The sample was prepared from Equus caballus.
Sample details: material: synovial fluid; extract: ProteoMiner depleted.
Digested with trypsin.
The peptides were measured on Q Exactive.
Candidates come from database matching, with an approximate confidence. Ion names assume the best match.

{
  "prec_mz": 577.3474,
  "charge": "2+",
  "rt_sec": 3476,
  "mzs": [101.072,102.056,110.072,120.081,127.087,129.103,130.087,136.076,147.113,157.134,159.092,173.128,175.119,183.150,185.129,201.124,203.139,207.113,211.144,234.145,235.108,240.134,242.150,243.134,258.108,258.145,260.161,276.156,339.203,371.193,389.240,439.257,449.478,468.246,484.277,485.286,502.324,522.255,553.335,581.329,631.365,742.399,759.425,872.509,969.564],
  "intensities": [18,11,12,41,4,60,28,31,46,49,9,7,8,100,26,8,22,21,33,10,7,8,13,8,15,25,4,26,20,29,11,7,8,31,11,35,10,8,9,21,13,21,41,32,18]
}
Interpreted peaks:
147.113: y1 +K
276.156: y2 +E
389.240: y3 +I
502.324: y4 +L
631.365: y5 +E
759.425: y6 +Q
872.509: y7 +L
969.564: y8 +P
485.286: y8²⁺
185.129: b2 +LA
129.103: y1-H2O
130.087: y1-NH3
258.145: y2-H2O
742.399: y6-NH3
157.134: a2
339.203: internal PLQ
371.193: internal LQE
468.246: internal PLQE
484.277: internal LQEL
581.329: internal PLQEL
101.072: immonium Q
102.056: immonium E
Sequences that fit:
1) LAPLQELIEK	99%
Formula: C53H92N12O16
Error: +4.2 ppm
Matched intensity: 60%
Bond coverage: 8 of 9
Observed mass: 1152.680 Da
Termini: one end was not made by the enzyme